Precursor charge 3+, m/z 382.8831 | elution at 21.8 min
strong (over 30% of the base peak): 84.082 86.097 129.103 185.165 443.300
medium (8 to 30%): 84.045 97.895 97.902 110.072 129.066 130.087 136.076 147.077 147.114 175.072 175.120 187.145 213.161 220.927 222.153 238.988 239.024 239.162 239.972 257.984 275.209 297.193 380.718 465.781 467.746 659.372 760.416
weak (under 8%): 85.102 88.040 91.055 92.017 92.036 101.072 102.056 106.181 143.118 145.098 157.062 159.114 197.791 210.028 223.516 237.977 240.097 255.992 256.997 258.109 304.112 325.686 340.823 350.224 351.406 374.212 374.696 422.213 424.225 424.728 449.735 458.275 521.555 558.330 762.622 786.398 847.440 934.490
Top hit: LVSSTTDPAKK [99%]
Modified residues: none; Molecular formula: C49H87N13O18; Mass error: -1.5 ppm; Bonds covered: 8 of 10; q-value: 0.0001
Explained peaks: imm(K-NH3) 84.082 | imm(L/I) 86.097 | imm(D) 88.040 | y1-H2O 129.103 | y1-NH3 130.087 | y1 147.114 | a2 185.165 | b2 213.161 | y4++ 222.153 | y2 275.209 | internal PAK 297.193 | y7++ 380.718 | y8++ 424.225 | y4 443.300 | y9++ 467.746 | y5 558.330 | y6 659.372 | y7 760.416 | y8 847.440 | y9 934.490

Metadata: Sample from Arabidopsis thaliana. The protease used was trypsin. Run on Q Exactive.